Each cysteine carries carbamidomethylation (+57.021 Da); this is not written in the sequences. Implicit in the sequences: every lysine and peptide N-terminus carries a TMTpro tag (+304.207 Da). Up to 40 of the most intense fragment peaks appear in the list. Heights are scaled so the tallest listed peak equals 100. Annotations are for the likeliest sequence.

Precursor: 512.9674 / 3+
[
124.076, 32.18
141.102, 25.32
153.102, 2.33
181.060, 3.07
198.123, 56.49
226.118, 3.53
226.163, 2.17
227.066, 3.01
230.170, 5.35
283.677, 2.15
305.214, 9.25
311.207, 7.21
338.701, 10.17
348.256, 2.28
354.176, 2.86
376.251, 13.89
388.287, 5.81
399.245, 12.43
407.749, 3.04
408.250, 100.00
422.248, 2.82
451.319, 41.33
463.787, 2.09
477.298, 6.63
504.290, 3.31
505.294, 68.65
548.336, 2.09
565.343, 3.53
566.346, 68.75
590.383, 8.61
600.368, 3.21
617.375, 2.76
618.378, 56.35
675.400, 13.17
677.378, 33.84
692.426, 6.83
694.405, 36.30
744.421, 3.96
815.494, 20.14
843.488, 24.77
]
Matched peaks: 566.346 (y2); 505.294 (b2); 618.378 (b3); 451.319 (y1); 694.405 (y3); 677.378 (y3-NH3); 843.488 (b6); 815.494 (a6); 376.251 (b1); 675.400 (b4); 338.701 (y3-H2O++); 305.214 (intact tag); 590.383 (a3); 477.298 (a2); 744.421 (b5); 226.118 (int(GS(-h2o)V)); 600.368 (b3-H2O); 354.176 (int(GS(-h2o)VQ)); 348.256 (a1); 226.163 (y1++); 283.677 (y2++); 548.336 (y2-H2O)
Top candidate: AELGS(-h2o)VQDK - 85%; or none of these - 15%
Molecular formula: C55[13C]14H115N13[15N]4O21
Calculated mass: 1535.8805 Da
Bonds covered: 8 of 8
Source protein: Ankyrin repeat domain-containing protein 6 (ANKRD6, Q9Y2G4)
Protein positions: 434-442
Species: Homo sapiens
Neutral mass: 1535.880 Da

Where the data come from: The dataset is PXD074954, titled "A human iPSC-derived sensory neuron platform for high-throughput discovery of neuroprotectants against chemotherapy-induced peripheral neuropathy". Sample origin: Homo sapiens. The digest was prepared with trypsin. Spectra from Orbitrap Ascend, fragmentation method HCD.